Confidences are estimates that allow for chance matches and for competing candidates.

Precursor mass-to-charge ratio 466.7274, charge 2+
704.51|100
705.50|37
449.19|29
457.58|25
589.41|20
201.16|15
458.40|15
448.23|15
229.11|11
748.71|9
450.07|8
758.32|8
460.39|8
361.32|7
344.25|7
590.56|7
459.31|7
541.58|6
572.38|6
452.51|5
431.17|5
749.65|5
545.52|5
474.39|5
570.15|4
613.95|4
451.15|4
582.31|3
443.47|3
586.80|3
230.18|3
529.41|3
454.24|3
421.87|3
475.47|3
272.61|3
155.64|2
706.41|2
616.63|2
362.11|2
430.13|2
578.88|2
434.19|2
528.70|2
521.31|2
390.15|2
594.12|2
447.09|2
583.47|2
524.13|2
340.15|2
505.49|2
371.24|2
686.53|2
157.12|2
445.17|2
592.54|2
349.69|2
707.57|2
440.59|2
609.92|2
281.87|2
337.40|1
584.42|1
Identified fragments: 201.16 [a(2)], 229.11 [b(2)], 361.32 [y(2)], 457.58 [parent-18^2], 459.31 [b(4)], 474.39 [y(3)], 589.41 [y(4)], 590.56 [y(4) 13C], 704.51 [y(5)], 705.50 [y(5) 13C]
Leading candidate: DLDDLWR
How sure: almost certain, 98%
PTMs: none
Matched intensity: 51%
Backbone bonds with an ion: 4 of 6
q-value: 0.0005
Order taken from the database: D1-L2, W6-R7

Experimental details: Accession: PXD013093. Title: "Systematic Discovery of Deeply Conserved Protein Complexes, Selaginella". Sample origin: Selaginella moellendorffii. Sample conditions: run type: fraction series; material: green tissue; extract: native protein extract, size exclusion chromatography; fraction: SEC fraction 06. Proteins were proteolysed with trypsin. Acquisition was done on Orbitrap Fusion Lumos. Expect fragment mass errors of up to 0.5 m/z.